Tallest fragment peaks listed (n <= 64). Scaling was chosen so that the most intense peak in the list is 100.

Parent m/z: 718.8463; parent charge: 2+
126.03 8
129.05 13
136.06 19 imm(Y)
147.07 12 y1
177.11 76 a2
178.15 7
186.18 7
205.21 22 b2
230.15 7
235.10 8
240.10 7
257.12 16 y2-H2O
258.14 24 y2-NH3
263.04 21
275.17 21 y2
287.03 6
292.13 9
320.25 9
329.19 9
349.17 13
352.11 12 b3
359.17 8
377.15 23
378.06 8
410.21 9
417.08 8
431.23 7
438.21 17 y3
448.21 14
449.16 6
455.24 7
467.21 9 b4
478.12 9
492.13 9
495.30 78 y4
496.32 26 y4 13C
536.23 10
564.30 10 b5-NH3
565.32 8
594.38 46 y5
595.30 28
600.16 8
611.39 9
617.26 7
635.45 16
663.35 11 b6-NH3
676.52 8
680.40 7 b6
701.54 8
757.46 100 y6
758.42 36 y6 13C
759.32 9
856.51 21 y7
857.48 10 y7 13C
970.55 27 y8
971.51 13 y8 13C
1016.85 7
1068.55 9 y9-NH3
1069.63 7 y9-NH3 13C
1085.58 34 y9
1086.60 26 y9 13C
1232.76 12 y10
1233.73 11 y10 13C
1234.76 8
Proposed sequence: GFFDNVYVGYQK
Match probability: 99%
Elemental formula: C69H93N15O19 | Monoisotopic mass: 1435.6772 Da | Mass error: +0.6 ppm | Matched intensity: 66% | Bond coverage: 10 of 11 | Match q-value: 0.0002 | Residues whose order the peaks leave open: G1-F2

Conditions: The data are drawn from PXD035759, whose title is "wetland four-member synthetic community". Cell pellets lysed in SDS/DTT buffer at 60 °C, TCA/acetone precipitation, filter-aided sample preparation with Trypsin/LysC digestion; 2D-LC-MS/MS, label-free, on an Orbitrap instrument. Sample conditions: organism: Ruminiclostridium cellulolyticum + Desulfovibrio vulgaris + Methanospirillum hungatei + Methanosaeta concilii; strain: H10 + Hildenborough + JF-1 + GP6; material: cells (quad-culture cell pellet); medium: modified VM medium with 10 g/L cellulose. The enzyme used for digestion was trypsin. Note that the data were acquired on LTQ Orbitrap Elite with HCD fragmentation. Fragment tolerance: 0.5 m/z.